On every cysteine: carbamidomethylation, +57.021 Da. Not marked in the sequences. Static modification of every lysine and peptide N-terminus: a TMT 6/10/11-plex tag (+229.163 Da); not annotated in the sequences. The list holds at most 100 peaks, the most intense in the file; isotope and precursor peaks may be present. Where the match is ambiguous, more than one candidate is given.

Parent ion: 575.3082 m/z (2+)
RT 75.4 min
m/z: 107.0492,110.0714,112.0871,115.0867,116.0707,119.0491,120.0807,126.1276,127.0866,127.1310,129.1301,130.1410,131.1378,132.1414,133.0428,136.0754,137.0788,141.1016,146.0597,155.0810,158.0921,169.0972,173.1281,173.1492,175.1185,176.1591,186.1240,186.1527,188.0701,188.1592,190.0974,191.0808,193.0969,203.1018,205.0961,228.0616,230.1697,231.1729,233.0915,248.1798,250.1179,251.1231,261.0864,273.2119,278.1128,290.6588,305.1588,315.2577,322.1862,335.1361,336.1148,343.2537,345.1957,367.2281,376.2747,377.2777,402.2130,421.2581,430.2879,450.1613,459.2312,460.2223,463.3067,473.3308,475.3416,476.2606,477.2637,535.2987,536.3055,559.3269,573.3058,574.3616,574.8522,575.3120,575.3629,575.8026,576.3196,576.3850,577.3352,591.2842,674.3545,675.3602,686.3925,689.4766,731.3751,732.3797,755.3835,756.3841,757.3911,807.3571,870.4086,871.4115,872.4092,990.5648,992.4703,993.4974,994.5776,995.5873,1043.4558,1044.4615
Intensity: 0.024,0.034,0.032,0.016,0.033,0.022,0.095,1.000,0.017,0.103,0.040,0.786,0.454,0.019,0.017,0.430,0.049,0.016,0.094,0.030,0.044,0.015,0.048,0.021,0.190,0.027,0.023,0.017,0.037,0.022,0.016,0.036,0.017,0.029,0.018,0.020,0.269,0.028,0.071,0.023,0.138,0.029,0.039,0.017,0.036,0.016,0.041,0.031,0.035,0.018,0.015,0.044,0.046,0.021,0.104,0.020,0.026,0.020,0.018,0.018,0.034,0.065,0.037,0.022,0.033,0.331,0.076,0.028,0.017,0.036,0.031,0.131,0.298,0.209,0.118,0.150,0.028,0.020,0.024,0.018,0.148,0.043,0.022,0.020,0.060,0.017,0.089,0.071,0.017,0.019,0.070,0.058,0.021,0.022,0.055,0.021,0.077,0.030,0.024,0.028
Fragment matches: 175.12 y1, 322.19 y2, 476.26 y4, 591.28 y5, 807.36 y7, 343.25 b1, 430.29 b2, 559.33 b3, 674.35 b4, 731.38 b5, 158.09 y1-NH3, 305.16 y2-NH3, 402.21 y3-NH3, 459.23 y4-NH3, 315.26 a1, 112.09 immonium R-NH3, 120.08 immonium F, 230.17 intact tag, 126.13 tag reporter, 127.13 tag reporter, 129.13 tag reporter, 130.14 tag reporter, 131.14 tag reporter, 132.14 tag reporter iso1, 231.17 intact tag iso1, 477.26 y4 iso1, 675.36 b4 iso1, 732.38 b5 iso1
Interpretation: LSEN(+0.98)GPFR [firm, 99%]
Elemental formula: C48[13C]4H81N12[15N]O16 | Mass error: -0.9 ppm | Bonds covered: 7 of 7 | Observed mass: 1148.602 Da

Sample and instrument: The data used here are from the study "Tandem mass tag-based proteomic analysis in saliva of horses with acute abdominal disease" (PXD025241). The biological material was derived from Equus caballus. Sample conditions: material: saliva; mixed conditions: acute abdominal disease and healthy horses with pooled internal standard. Digestion of the proteins employed trypsin. Analysis was carried out on Q Exactive Plus.